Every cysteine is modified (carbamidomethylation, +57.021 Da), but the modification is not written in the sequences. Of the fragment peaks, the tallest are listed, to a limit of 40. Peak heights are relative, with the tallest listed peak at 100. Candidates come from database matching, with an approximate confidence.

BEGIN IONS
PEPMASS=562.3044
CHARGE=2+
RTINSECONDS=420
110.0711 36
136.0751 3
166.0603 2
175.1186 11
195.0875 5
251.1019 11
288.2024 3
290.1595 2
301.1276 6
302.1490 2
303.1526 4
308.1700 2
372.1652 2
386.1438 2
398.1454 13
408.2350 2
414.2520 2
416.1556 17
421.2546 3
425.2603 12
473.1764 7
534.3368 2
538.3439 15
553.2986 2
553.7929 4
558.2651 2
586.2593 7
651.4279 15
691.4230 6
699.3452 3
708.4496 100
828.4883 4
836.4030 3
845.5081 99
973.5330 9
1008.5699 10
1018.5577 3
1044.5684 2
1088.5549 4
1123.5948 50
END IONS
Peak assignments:
175.12  y1 +R
288.20  y2 +I
425.26  y3 +H
538.34  y4 +I
651.43  y5 +L
708.45  y6 +G
845.51  y7 +H
1008.57  y8 +Y
416.16  b3 +DYH
473.18  b4 +G
586.26  b5 +L
699.35  b6 +I
836.40  b7 +H
408.24  y3-NH3
691.42  y6-NH3
828.49  y7-NH3
398.15  b3-H2O
251.10  a2
558.27  a5
553.30  precursor-H2O++
553.79  precursor-NH3++
1123.59  precursor
195.09  int. HG
301.13  int. YH
308.17  int. HGL
421.25  int. HGLI
110.07  Imm-H
136.08  Imm-Y
Candidate peptides: {"DYHGLIHIR": 0.99}
PTMs: none
Chemical formula: C51H78N16O13
Calculated mass: 1122.5934 Da
Precursor mass error: +0.7 ppm
Intensity explained: 93%
Backbone bonds with an ion: 8 of 8
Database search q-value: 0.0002
Precursor neutral mass: 1122.594 Da
Order taken from the database: none

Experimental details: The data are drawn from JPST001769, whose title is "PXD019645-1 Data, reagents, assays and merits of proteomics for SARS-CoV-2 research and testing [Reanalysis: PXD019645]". Proteins were cut into peptides with trypsin. Acquisition instrument: Orbitrap Fusion Lumos.